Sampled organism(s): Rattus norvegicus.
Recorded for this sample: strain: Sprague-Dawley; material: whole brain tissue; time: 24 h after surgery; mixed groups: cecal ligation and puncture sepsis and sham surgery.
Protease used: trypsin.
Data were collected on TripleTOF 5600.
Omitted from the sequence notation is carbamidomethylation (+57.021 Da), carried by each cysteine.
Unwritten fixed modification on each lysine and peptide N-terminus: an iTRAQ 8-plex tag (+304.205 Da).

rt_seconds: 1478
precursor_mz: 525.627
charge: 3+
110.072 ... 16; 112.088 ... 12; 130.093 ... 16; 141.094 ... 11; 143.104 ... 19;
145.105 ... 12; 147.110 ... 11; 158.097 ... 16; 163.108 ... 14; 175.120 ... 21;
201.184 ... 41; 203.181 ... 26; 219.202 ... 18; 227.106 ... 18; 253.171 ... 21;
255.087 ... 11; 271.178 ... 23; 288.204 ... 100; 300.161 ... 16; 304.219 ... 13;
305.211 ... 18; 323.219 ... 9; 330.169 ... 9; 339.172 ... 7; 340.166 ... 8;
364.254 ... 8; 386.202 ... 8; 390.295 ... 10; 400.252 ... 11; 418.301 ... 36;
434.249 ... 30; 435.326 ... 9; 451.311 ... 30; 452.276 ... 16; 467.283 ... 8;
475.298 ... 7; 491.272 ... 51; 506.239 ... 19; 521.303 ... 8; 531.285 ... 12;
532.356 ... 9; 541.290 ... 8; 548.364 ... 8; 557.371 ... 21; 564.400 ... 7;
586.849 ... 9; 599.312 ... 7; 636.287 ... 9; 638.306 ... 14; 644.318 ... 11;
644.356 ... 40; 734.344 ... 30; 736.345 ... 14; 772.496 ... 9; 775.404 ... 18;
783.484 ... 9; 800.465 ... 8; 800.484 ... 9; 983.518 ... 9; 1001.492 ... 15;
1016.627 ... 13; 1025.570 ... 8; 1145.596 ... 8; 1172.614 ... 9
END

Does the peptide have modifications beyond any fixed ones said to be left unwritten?
Negative.

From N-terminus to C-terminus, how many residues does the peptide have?
Peptide length = 10 residues.

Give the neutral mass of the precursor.
Applying (m/z − 1.00728) × 3 yields 1573.859 Da.

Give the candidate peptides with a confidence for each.
LRPEMLQDLR [99%]

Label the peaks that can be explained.
* 112.088 = immonium R-NH3
* 175.120 = y1
* 271.178 = y2-NH3
* 288.204 = y2
* 305.211 = tag ion
* 386.202 = y3-NH3
* 390.295 = a1
* 418.301 = b1
* 531.285 = y4
* 557.371 = b2-NH3
* 586.849 = b7++
* 644.356 = b8++
* 772.496 = a4
* 775.404 = y6
* 800.484 = b4
* 1001.492 = y8

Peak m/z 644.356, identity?
m/z 644.356 represents b8++, namely the first 8 residues (LRPEMLQD), charge 2+.